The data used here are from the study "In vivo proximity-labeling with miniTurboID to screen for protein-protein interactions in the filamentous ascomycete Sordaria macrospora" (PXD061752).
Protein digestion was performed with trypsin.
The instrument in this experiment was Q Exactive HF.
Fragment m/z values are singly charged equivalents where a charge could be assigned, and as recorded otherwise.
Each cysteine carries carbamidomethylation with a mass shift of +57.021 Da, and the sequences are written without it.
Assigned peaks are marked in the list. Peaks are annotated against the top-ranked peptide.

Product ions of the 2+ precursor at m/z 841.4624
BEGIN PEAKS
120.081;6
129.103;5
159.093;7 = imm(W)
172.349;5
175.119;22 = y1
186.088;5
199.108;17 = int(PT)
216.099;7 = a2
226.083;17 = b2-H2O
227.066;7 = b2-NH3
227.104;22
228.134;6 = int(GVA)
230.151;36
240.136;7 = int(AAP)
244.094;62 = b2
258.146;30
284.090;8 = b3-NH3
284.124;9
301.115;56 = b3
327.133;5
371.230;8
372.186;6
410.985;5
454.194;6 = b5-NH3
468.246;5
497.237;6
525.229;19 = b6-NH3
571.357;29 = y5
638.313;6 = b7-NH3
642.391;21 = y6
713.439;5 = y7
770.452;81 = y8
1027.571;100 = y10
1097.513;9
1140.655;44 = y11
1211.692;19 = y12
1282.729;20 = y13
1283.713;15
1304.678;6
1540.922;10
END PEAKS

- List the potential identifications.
  NEGVAALWAGAAPTVVR [fairly high, 90%]

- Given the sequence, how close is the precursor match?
  The expected m/z is 841.4547, making the error +9.2 ppm.